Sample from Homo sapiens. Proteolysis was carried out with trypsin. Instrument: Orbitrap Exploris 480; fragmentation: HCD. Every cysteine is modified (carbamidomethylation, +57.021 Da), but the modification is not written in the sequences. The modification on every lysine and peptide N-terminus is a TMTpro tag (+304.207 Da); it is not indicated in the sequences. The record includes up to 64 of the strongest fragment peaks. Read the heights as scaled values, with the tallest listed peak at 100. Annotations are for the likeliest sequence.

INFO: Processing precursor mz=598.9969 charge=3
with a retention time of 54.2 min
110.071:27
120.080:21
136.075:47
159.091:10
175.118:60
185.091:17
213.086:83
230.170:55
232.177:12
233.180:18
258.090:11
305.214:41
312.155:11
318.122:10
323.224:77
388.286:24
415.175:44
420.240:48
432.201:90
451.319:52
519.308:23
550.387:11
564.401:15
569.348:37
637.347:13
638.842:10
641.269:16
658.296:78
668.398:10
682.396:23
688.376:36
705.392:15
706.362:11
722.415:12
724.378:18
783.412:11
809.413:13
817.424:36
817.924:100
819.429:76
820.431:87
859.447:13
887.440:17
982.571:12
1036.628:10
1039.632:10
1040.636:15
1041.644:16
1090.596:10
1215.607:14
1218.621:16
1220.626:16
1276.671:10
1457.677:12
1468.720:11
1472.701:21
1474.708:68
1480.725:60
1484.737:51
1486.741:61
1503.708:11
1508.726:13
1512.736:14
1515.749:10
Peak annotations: 175.118 [y(1) +R]; 432.201 [y(3) +PC]; 658.296 [y(5) +PE]; 1090.596 [y(6) +K]; 1276.671 [y(7) +W]; 638.842 [y(7)(2+)]; 688.376 [y(8)(2+) +V]; 420.240 [b(1) +D]; 519.308 [b(2) +V]; 705.392 [b(3) +W]; 569.348 [b(4)(2+) +K]; 682.396 [b(6)(2+) +PE]; 318.122 [y(2)-NH3]; 415.175 [y(3)-NH3]; 641.269 [y(5)-NH3]; 722.415 [b(7)-NH3(2+)]; 159.091 [imm(W)]; 305.214 [intact tag]
Sequence: DVWKPEPCR
Confidence: high
Runners-up: -
Elemental formula: C68[13C]14H129N17[15N]4O21S | Error: -3.1 ppm | Explained intensity: 30% | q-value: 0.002 | Observed mass: 1793.969 Da | Order taken from the database: P5-E6, P7-C8